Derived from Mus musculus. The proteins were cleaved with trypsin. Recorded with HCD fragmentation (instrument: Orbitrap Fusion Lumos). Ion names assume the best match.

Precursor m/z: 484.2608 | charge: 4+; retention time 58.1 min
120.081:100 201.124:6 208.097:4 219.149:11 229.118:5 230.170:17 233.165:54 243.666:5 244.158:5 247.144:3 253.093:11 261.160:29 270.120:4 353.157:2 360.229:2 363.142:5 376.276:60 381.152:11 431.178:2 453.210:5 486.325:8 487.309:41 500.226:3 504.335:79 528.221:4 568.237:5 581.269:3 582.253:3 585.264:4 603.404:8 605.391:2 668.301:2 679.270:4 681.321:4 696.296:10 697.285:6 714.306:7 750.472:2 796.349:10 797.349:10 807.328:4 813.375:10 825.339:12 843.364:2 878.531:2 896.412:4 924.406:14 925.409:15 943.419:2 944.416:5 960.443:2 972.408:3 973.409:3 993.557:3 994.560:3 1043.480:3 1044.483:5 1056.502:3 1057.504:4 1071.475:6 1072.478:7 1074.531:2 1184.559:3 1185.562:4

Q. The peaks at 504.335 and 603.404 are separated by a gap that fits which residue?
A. The spacing of 99.069 matches valine (V), whose residue mass is 99.068.

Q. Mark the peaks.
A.
| m/z | ion |
|---|---|
| 376.276 | y1 |
| 504.335 | y2 |
| 603.404 | y3 |
| 750.472 | y4 |
| 878.531 | y5 |
| 993.557 | y6 |
| 261.160 | b2 |
| 360.229 | b3 |
| 1056.502 | b9 |
| 1184.559 | b10 |
| 486.325 | y2-H2O |
| 487.309 | y2-NH3 |
| 244.158 | y2-NH3++ |
| 233.165 | a2 |
| 201.124 | int. SI |
| 219.149 | int. FV-CO |
| 229.118 | int. VE |
| 247.144 | int. FV |
| 253.093 | int. HD |
| 381.152 | int. HDQ |
| 431.178 | int. VEDS |
| 453.210 | int. DSIH |
| 528.221 | int. HDQF |
| 120.081 | immonium F |
| 230.170 | cleaved tag |
| 994.560 | y6 iso1 |
| 1057.504 | b9 iso1 |
| 1185.562 | b10 iso1 |

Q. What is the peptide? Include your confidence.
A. LFVEDSIHDQFVQK[TMT6plex]
P(correct): 99%
Alternative assignments: n/a